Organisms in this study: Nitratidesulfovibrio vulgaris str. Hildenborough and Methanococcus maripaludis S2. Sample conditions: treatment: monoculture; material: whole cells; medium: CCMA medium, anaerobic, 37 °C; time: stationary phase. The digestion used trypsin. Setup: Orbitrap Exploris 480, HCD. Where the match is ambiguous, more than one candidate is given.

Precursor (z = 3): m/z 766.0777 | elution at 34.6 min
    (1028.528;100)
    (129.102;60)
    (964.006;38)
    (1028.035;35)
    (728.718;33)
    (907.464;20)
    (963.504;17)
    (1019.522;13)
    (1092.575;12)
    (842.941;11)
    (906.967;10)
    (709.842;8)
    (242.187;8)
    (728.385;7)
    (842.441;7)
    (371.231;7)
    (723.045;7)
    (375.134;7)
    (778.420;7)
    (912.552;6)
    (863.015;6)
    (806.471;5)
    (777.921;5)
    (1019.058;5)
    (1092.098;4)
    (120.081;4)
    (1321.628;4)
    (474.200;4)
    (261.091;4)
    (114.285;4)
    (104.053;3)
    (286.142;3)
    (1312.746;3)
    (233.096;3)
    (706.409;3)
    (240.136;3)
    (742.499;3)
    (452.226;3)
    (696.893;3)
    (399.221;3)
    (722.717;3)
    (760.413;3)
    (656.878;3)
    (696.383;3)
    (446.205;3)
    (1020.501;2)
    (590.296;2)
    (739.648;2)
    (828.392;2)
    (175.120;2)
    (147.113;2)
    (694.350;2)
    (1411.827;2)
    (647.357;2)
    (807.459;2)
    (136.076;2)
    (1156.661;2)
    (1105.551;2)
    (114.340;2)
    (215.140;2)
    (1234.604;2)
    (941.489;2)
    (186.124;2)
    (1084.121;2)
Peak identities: 175.120 [y(1)] | 452.226 [y(3)] | 694.350 [y(5)] | 696.383 [y(11)++] | 777.921 [y(12)++] | 842.441 [y(13)++] | 906.967 [y(14)++] | 963.504 [y(15)++] | 1028.035 [y(16)++] | 728.385 [y(17)+++] | 242.187 [b(2)] | 371.231 [b(3)] | 1019.522 [y(16)-NH3++] | 760.413 [parent-NH3+++] | 136.076 [imm Y] | 778.420 [y(12)++ 13C] | 842.941 [y(13)++ 13C] | 907.464 [y(14)++ 13C] | 964.006 [y(15)++ 13C]
Rank 1: IKELEEYVLRDTLLENYR - 99%
Mods: none | Calculated mass: 2295.2111 Da | Mass error: +0.1 ppm | Matched intensity: 37% | Bond coverage: 10 of 17 | Source protein: Type 2 DNA topoisomerase 6 subunit B (top6B, Q6LYK2) | Residues: 275-292 | Organism: Methanococcus maripaludis
Looks chimeric with: MENVVITVVGVDKPGIVAEVTK [z=3] - 147.113 [y(1)] | 261.091 [b(2)] | 375.134 [b(3)] | 474.200 [b(4)] | 1156.661 [y(11)] | 1312.746 [y(13)] | 1411.827 [y(14)]